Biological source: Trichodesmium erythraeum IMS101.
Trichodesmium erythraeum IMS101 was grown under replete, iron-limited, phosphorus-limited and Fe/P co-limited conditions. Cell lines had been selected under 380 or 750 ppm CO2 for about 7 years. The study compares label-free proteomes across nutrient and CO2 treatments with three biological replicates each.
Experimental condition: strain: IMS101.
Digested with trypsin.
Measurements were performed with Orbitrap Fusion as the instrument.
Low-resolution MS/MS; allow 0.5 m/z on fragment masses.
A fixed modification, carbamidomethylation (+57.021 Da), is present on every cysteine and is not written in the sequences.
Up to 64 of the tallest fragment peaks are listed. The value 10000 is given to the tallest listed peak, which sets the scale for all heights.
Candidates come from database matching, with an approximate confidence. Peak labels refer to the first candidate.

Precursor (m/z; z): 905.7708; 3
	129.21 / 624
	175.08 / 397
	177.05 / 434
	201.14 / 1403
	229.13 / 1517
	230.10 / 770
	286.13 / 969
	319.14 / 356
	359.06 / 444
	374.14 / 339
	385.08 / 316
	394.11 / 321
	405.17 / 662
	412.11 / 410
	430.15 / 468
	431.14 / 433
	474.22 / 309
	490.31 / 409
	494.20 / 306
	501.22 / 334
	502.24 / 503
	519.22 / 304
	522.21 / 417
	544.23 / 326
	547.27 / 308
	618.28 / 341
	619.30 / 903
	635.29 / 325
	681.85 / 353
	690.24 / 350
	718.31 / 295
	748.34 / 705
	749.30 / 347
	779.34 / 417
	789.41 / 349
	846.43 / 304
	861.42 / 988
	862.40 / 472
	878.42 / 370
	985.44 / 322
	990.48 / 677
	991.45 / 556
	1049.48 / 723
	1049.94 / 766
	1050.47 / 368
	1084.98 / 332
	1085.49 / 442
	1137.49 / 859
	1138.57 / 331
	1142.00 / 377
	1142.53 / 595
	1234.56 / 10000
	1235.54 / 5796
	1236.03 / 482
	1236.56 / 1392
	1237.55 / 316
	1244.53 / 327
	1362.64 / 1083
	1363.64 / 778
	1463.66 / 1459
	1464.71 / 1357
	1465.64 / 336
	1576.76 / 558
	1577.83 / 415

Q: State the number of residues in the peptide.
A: The peptide is 24 residues long.

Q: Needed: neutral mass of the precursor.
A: The value is 2714.291 Da, the product of (m/z − 1.00728) and 3.

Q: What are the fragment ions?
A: y1 +R 175.08, y4 +MLA 490.31, y5 +E 619.30, y6 +E 748.34, y7 +I 861.42, y8 +E 990.48, y9 +F 1137.49, y10 +P 1234.56, y11 +K 1362.64, y11^2 681.85, y13 +LT 1576.76, y16^2 +DDY 985.44, y19^2 +AGA 1084.98, y20^2 +N 1142.00, b2 +VE 229.13, b3 +G 286.13, b5 +FN 547.27, b6 +A 618.28, a2 201.14, a4 405.17, a5 519.22, y12 or b14-H2O 1463.66, y6 isotope 749.30, y7 isotope 862.40, y9 isotope 1138.57, y11 isotope 1363.64, y13 isotope 1577.83

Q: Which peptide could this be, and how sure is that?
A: VEGFNAGADDYLTKPFEIEEMLAR
ID confidence: 0.99
Alternatives: none found

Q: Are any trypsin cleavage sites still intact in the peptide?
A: None.

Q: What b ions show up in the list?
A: b2, b3, b5 and b6.